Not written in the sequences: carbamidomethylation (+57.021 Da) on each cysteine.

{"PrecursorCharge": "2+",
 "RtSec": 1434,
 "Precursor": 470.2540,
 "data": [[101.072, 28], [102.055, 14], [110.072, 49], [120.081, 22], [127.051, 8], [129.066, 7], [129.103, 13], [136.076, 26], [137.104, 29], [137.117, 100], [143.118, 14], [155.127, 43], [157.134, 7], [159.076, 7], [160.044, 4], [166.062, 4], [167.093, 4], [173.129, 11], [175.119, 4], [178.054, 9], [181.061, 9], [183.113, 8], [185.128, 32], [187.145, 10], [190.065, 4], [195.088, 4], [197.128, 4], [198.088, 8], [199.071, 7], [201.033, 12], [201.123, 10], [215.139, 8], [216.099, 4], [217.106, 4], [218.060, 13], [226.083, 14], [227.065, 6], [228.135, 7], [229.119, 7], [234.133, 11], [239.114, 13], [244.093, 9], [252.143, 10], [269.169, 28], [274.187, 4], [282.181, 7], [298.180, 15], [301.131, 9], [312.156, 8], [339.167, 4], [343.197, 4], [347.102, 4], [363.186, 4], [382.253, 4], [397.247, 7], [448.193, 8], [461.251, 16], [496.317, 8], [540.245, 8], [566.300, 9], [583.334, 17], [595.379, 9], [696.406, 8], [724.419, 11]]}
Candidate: QDINSLNK(+8)
Probability correct: 0.99
Theoretical neutral mass: 938.4913 Da
Precursor mass error: +2.3 ppm
Explained intensity: 38%
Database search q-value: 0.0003
Source protein: Syntaxin-5 (STX5, Q13190)
Observed mass: 938.493 Da
Order not shown by the fragments: Q1-D2, N4-S5
Annotation: 101.072 is a1, 137.117 is y1-H2O, 155.127 is y1, 216.099 is a2, 226.083 is b2-H2O, 227.065 is b2-NH3, 244.093 is b2, 252.143 is y2-NH3, 269.169 is y2, 339.167 is b3-H2O, 382.253 is y3, 461.251 is parent-H2O²⁺, 540.245 is b5-H2O, 566.300 is y5-NH3, 583.334 is y5, 696.406 is y6

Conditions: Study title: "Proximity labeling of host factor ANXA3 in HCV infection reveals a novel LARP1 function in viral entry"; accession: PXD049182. Experimental condition: organism: Homo sapiens; hepatitis C virus; strain: Huh7.5; material: cell lysate streptavidin pull-down; extract: biotinylated proteins, streptavidin enrichment, in-gel trypsin digest. Digestion was done with trypsin. Instrument and fragmentation method: Q Exactive, HCD.